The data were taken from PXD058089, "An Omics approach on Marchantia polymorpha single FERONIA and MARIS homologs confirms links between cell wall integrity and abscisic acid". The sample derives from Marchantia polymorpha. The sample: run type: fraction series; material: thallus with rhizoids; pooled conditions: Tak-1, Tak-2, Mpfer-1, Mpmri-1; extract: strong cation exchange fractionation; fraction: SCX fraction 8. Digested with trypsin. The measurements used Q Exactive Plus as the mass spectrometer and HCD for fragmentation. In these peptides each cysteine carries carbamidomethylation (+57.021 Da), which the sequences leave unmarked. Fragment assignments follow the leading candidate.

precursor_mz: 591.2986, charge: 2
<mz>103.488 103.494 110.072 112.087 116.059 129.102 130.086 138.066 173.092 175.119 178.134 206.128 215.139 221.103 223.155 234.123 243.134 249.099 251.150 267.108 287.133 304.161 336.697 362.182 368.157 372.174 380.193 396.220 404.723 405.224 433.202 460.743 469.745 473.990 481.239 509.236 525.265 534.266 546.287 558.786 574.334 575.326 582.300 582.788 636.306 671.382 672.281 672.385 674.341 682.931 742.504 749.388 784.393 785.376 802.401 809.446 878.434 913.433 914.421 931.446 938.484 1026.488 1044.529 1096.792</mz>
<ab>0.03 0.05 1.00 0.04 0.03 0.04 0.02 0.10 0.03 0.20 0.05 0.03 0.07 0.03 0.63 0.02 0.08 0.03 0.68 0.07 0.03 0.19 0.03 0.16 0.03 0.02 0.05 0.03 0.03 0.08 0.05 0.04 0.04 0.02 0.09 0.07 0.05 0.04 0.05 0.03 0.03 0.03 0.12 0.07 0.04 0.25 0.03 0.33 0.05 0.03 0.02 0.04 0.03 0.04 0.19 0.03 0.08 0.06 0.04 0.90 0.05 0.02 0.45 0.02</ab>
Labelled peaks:
imm H: 110.07
y7+: 931.45
b2+: 251.15
a2+: 223.16
y8+: 1044.53
y1+: 175.12
y6+: 802.40
y2+: 304.16
b3-H2O+: 362.18
int LE: 243.13
b7+: 878.43
precursor-NH3++: 582.79
int LE-CO: 215.14
y7-H2O+: 913.43
y3+: 433.20
y4+: 546.29
y5+: 674.34
b3+: 380.19
y6-NH3+: 785.38
b5+: 636.31
y7-NH3+: 914.42
imm R-NH3: 112.09
b6+: 749.39
y2-NH3+: 287.13
y6-H2O+: 784.39
int LEE: 372.17
Possible identities:
1. HLEQQLEER, 99%
PTMs: none
Mass error: -0.8 ppm
Matched intensity: 72%
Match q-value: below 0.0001
From protein: DUF7725 domain-containing protein (AXG93_3986s1230, A0A176VQF2)
Protein's organism: Marchantia polymorpha
Order not shown by the fragments: none